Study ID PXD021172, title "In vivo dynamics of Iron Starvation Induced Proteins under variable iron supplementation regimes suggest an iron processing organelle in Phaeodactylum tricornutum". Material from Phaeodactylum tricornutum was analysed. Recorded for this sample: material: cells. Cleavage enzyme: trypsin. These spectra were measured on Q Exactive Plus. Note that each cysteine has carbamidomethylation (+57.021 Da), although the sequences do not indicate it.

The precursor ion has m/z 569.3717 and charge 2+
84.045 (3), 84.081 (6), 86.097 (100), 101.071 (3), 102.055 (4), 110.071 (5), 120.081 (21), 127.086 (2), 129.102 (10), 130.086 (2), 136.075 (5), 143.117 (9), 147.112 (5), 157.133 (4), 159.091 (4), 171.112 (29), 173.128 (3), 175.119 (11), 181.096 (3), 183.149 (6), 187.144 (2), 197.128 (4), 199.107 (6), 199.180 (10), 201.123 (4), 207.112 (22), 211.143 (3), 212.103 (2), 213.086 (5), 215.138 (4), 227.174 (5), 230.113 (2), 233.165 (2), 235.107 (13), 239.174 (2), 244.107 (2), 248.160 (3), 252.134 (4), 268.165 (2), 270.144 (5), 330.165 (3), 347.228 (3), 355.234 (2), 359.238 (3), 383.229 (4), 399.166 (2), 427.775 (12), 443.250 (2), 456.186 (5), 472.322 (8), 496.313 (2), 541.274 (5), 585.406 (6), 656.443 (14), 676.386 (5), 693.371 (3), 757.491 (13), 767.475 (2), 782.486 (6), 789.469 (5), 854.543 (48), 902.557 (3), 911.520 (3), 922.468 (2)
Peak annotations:
* 175.119 = y1 +R
* 359.238 = y3 +LA
* 472.322 = y4 +I
* 585.406 = y5 +I
* 656.443 = y6 +A
* 757.491 = y7 +T
* 854.543 = y8 +P
* 427.775 = y8(2+)
* 171.112 = b2 +VA
* 143.117 = a2
* 181.096 = int PT-18
* 183.149 = int IP-28
* 199.107 = int PT
* 199.180 = int II-28
* 211.143 = int IP
* 227.174 = int II
* 252.134 = int PTA-18
* 270.144 = int PTA
* 383.229 = int AIPT
* 496.313 = int PTAII
* 86.097 = imm(L/I)
ID: VAIPTAIILAR
Confidence: 99%
Other candidates: none in contention
Formula: C53H96N14O13 | Error: +0.6 ppm | Share of listed intensity explained: 60% | Backbone bonds with an ion: 8 of 10 | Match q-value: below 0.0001 | Source protein: CDP-diacylglycerol--glycerol-3-phosphate 3-phosphatidyltransferase (PTTT1_LOCUS1565, A0A8J9WYI0) | Location: 84-94 | Species: Phaeodactylum tricornutum | Order not shown by the fragments: V1-A2, L9-A10